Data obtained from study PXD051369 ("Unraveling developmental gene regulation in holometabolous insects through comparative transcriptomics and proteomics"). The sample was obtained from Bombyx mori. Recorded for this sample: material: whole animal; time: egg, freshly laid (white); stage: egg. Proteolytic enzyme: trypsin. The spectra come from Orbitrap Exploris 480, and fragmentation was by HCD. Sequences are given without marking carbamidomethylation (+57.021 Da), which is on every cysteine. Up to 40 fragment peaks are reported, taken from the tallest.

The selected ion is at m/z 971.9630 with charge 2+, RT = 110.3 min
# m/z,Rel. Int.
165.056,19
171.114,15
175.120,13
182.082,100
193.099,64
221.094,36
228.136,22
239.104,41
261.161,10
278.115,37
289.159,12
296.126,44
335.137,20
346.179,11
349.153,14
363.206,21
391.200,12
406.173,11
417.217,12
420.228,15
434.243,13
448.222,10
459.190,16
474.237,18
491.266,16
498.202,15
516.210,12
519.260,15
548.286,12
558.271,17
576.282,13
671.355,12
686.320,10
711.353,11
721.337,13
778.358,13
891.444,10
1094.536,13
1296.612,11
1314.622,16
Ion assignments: 182.082 [y1]; 296.126 [y3]; 239.104 [y2]; 278.115 [y3-H2O]; 221.094 [y2-H2O]; 228.136 [b3]; 363.206 [a4]; 335.137 [internal-GYGG]; 558.271 [b7-H2O]; 459.190 [y4]; 491.266 [a6]; 1314.622 [b15]; 519.260 [b6]; 171.114 [b2]; 349.153 [internal-GYAG]; 1094.536 [b13]; 576.282 [b7]; 548.286 [a7]; 516.210 [y5]; 671.355 [b8-H2O]; 391.200 [b4]; 1296.612 [b15-H2O]; 686.320 [y7]; 891.444 [b10-H2O]
Top hit: GIGYAGGLGYGAGYGLGYGGY
Certainty: 0.98
Mods: none
Chemical formula: C91H123N21O27
Share of listed intensity explained: 67%
Bond coverage: 13 of 20
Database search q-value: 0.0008
Neutral mass: 1941.911 Da